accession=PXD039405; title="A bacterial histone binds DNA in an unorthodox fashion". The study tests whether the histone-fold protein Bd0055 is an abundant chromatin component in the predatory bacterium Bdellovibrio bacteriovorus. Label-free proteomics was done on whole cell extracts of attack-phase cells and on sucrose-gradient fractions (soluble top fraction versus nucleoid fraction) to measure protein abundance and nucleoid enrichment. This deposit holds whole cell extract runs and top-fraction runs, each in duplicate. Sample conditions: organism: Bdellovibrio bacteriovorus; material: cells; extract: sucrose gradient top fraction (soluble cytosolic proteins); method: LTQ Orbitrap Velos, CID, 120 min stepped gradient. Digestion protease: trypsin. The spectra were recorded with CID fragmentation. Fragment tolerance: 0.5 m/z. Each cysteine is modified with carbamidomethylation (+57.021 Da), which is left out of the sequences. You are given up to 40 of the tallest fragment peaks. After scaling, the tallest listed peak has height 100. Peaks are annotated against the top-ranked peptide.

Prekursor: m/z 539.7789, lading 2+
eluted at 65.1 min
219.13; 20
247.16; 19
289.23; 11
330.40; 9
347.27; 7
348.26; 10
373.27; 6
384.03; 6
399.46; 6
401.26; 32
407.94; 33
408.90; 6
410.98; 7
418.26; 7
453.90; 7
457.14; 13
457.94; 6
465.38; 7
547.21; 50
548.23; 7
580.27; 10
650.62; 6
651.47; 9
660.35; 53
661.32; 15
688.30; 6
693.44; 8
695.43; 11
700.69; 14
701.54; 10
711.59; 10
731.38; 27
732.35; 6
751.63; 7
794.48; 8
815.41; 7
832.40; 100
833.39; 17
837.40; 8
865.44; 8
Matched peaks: 832.40 = y(7) | 660.35 = y(5) | 547.21 = y(4) | 407.94 = y(7)-H2O++ | 401.26 = b(4)-H2O | 731.38 = y(6) | 219.13 = a(2) | 247.16 = b(2) | 833.39 = y(7) iso1 | 289.23 = y(2) | 348.26 = b(3) | 548.23 = y(4) iso1 | 418.26 = y(3) | 815.41 = y(7)-NH3 | 732.35 = y(6) iso1
Candidate sequences:
1) FVTAIEENR (0.99)
Modified residues: none | Chemical formula: C47H75N13O16 | Monoisotopic mass: 1077.5455 Da | Mass error: -2.1 ppm | Explained intensity: 66% | Cleavages seen: 6 of 8 | Source protein: Hypthetical protein (Bd2100, Q6MLB4) | Protein's organism: Bdellovibrio bacteriovorus | Precursor neutral mass: 1077.543 Da